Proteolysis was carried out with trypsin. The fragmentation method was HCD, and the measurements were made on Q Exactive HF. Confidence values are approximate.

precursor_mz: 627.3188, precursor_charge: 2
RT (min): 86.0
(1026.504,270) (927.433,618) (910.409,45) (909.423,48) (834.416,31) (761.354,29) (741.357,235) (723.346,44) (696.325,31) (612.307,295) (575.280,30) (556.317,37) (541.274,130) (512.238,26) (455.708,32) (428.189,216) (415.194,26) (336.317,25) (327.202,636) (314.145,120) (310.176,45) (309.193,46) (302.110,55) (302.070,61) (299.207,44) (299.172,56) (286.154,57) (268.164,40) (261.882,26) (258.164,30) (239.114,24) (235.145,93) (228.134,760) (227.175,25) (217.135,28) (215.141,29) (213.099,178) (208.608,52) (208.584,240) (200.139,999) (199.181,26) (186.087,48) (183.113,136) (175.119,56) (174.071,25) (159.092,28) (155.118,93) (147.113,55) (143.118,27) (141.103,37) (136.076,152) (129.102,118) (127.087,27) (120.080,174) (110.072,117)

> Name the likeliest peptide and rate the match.
NLVWEALNTHG
Estimated probability: 99%
Runners-up: -

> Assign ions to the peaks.
213.099 y2+, 314.145 y3+, 428.189 y4+, 541.274 y5+, 612.307 y6+, 741.357 y7+, 927.433 y8+, 1026.504 y9+, 228.134 b2+, 327.202 b3+, 723.346 y7-H2O+, 909.423 y8-H2O+, 910.409 y8-NH3+, 455.708 y8-NH3++, 309.193 b3-H2O+, 310.176 b3-NH3+, 200.139 a2+, 299.207 a3+, 239.114 internal-TH, 286.154 internal-VW, 299.172 internal-ALN, 110.072 Imm-H, 159.092 Imm-W